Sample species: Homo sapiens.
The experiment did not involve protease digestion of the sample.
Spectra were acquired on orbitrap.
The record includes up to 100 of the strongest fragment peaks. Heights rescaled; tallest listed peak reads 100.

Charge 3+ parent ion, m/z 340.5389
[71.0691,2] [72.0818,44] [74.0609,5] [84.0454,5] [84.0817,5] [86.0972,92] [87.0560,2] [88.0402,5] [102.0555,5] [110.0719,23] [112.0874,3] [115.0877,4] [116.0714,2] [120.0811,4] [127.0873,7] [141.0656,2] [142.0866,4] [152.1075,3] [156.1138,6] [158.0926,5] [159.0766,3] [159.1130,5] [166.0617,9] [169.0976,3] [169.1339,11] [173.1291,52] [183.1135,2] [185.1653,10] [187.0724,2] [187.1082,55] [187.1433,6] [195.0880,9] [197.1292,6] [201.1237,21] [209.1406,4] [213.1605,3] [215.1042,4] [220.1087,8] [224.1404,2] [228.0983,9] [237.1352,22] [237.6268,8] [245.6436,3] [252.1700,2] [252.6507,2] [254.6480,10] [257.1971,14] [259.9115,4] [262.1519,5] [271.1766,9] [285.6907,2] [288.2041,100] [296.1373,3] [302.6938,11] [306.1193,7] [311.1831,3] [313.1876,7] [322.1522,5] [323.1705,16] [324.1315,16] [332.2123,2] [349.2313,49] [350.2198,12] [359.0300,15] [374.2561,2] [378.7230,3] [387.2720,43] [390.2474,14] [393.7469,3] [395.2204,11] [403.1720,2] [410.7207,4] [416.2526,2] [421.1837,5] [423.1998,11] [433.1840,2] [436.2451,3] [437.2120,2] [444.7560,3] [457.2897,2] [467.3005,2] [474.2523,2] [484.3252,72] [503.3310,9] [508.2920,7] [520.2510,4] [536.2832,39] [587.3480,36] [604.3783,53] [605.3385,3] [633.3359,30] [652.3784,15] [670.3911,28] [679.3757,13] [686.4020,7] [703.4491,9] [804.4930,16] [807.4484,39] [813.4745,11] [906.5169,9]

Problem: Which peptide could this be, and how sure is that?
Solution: LVHGEPVIR, 0.99

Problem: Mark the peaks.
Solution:
- imm V, 72.0818
- imm E-H2O, 84.0454
- imm L/I, 86.0972
- imm E, 102.0555
- imm H, 110.0719
- imm R-NH3, 112.0874
- y1-NH3, 158.0926
- GE-CO internal, 159.0766
- PV-CO internal, 169.1339
- a2, 185.1653
- GE internal, 187.0724
- HG internal, 195.0880
- PV internal, 197.1292
- VH-CO internal, 209.1406
- b2, 213.1605
- VH internal, 237.1352
- y2-NH3, 271.1766
- y2, 288.2041
- HGE-H2O internal, 306.1193
- HGE internal, 324.1315
- b3-H2O, 332.2123
- b3, 350.2198
- y3, 387.2720
- y7-H2O²⁺, 395.2204
- HGEP internal, 421.1837
- VHGE internal, 423.1998
- y8-H2O²⁺, 444.7560
- y4-NH3, 467.3005
- y4, 484.3252
- a5, 508.2920
- b5, 536.2832
- a6, 605.3385
- b6, 633.3359
- y6-H2O, 652.3784
- y6, 670.3911
- y7, 807.4484
- y8, 906.5169

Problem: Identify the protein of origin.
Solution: Sterol regulatory element-binding protein 2 (SREBF2, Q12772), residues 557 to 565.

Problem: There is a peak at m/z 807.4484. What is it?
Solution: The signal at m/z 807.4484 is annotated y7: the last 7 residues (HGEPVIR), charge 1+.